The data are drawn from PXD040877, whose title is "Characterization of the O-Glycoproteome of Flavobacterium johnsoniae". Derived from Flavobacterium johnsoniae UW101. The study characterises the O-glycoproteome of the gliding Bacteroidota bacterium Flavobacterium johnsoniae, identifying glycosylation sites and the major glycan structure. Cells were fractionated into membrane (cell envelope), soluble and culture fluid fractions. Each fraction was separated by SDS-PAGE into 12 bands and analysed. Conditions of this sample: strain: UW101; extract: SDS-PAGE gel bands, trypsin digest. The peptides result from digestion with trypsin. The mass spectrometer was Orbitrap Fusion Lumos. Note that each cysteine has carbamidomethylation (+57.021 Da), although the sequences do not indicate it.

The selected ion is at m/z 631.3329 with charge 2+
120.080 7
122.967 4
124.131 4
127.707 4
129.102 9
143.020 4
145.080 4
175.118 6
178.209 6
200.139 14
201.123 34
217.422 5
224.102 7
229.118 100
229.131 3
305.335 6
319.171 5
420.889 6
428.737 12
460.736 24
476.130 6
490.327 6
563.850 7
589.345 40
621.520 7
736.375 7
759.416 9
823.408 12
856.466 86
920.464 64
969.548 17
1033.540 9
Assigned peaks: 120.080 -> imm. F, 175.118 -> y1, 201.123 -> a2, 229.118 -> b2, 428.737 -> y8-CH4SO^2, 460.736 -> y8^2, 589.345 -> y5, 736.375 -> y6, 759.416 -> y7-CH4SO, 823.408 -> y7, 856.466 -> y8-CH4SO, 920.464 -> y8, 969.548 -> y9-CH4SO, 1033.540 -> y9
Best candidate: VEIPSM[Oxidation]PGIFR
Match probability: 99%
Not ruled out: none in contention
Molecular formula: C57H92N14O16S; Error: -1.9 ppm; Matched intensity: 80%; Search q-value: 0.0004; Protein match: Delta-aminolevulinic acid dehydratase (Fjoh_0957, A5FLC6); Species: Flavobacterium johnsoniae; Measured neutral mass: 1260.651 Da; Residues the ladder does not order: V1-E2, P7-F10